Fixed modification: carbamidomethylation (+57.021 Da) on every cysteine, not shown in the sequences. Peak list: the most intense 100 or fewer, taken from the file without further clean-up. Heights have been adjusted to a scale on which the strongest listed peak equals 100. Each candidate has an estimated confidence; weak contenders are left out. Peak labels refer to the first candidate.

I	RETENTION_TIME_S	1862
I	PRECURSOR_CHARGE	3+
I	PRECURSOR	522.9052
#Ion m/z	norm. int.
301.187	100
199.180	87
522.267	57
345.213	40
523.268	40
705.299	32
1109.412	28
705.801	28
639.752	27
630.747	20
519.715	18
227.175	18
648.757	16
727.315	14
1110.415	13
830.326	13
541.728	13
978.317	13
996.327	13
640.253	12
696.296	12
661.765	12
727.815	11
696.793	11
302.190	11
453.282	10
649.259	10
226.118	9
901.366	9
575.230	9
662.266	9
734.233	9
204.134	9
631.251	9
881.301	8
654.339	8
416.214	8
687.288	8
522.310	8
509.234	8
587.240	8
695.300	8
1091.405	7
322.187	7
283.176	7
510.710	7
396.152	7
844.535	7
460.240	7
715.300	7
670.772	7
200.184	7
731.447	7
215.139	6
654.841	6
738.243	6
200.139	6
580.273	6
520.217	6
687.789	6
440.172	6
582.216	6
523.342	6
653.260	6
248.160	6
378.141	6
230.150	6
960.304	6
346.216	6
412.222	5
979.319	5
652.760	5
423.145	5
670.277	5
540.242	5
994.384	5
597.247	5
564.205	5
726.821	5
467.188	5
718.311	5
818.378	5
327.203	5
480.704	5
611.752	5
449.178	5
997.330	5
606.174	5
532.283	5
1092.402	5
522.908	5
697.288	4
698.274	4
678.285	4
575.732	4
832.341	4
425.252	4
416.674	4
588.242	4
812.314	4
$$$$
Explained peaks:
- 199.18: a(2)
- 200.18: a(2) isotope
- 227.18: b(2)
- 230.15: y(2)-H2O
- 248.16: y(2)
- 327.20: y(3)-H2O
- 345.21: y(3)
- 346.22: y(3) isotope
- 378.14: int(EEH-H2O)
- 396.15: int(EEH)
- 416.67: b(7)^2
- 460.24: y(4)
- 467.19: int(EEHA)
- 480.70: b(8)^2
- 509.23: int(LEEH)
- 522.91: precursor^3
- 541.73: y(9)^2
- 597.25: y(10)-H2O^2
- 611.75: b(10)^2
- 661.77: y(11)-H2O^2
- 662.27: y(11)-H2O^2 isotope
- 670.77: y(11)^2
- 718.31: y(12)-H2O^2
- 727.32: y(12)^2
- 727.82: y(12)^2 isotope
- 832.34: b(7)
Possible peptides:
1. LLEEHADQFDPTK and an aluminium ion in place of three protons (+23.958 Da), position not fixed by the fragments (high, 90%)
Source protein: NADH-ubiquinone oxidoreductase-like protein (CTHT_0029890, G0S8H4); Position in protein: 102-114

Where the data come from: Sample origin: Thermochaetoides thermophila. The sample: material: purified mitochondrial complex I. Enzymatic digestion was performed using trypsin. Instrument and fragmentation method: Orbitrap Fusion Lumos, HCD.